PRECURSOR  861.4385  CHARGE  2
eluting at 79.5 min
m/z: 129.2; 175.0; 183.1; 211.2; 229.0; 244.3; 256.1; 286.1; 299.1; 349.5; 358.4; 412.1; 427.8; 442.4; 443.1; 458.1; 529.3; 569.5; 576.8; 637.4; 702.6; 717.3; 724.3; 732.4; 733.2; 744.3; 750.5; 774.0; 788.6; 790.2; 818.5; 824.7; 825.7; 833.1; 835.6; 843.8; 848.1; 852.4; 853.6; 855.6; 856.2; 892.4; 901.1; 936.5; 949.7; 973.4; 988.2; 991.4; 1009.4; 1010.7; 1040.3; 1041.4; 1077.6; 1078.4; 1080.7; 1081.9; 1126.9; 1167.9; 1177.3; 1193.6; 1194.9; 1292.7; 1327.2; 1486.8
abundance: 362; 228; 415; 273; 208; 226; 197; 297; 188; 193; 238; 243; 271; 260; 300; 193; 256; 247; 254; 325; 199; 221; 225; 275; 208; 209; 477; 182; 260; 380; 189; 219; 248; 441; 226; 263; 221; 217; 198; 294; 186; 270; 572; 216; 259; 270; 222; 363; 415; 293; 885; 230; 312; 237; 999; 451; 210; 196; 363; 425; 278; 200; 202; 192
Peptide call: SGLGDVIGSWIGHGPNR
Confidence in the match: 99%
Modifications: none; Formula: C75H116N24O23; Monoisotopic mass: 1720.8645 Da; Matched intensity: 22%; Observed mass: 1720.862 Da
Peak identities:
y1 175.0
b5-H2O 412.1
y4 443.1
b6 529.3
y6 637.4
y7-H2O 732.4
y7 750.5
p-H2O²⁺ 852.4
y8 936.5
y10 1080.7
y11 1193.6
y12 1292.7

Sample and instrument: Sample species: Methylorubrum extorquens PA1. Sample details: strain: PA1; material: bacterial cells; setting: in planta (Arabidopsis thaliana phyllosphere). Peptides were produced with trypsin as the protease. Fragmentation by HCD; spectra measured on Orbitrap Fusion. Fragments were measured at unit resolution, so match them within 0.5 m/z.